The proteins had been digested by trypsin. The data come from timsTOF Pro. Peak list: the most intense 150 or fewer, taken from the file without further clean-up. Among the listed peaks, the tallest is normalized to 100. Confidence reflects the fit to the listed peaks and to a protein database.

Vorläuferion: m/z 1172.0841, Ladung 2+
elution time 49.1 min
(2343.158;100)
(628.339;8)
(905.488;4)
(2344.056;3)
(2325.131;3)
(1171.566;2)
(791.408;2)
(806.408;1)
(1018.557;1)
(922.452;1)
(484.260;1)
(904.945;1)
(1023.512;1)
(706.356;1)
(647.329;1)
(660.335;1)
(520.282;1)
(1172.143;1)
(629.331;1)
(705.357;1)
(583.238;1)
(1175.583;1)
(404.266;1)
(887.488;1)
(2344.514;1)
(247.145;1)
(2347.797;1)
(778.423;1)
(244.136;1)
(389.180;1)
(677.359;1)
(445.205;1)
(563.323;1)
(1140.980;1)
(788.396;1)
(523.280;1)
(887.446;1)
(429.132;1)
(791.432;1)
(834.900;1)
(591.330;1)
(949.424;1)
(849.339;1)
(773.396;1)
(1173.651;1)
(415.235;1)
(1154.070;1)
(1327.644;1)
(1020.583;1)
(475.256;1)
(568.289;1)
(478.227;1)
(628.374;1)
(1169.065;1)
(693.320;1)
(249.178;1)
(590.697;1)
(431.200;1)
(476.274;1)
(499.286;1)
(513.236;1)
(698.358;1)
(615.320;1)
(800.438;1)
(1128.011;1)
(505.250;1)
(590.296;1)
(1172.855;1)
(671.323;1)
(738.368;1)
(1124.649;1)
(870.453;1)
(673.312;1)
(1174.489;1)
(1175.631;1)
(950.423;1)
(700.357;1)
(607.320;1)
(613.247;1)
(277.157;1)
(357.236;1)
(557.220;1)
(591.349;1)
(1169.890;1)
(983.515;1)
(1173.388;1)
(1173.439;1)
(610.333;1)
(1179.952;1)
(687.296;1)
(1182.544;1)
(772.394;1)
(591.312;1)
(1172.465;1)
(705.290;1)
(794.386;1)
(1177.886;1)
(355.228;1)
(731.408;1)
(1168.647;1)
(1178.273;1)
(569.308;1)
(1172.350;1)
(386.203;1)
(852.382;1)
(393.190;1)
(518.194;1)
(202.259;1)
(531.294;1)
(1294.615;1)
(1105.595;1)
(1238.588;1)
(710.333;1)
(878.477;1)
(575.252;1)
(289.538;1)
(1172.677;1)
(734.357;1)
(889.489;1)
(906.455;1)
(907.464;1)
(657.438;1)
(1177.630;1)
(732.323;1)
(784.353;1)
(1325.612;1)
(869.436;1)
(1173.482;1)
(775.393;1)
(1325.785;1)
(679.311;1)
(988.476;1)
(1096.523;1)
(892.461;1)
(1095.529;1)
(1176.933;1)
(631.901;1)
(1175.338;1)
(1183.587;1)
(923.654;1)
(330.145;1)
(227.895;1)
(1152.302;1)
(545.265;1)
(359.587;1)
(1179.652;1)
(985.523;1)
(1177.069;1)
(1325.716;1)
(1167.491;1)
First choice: no confident match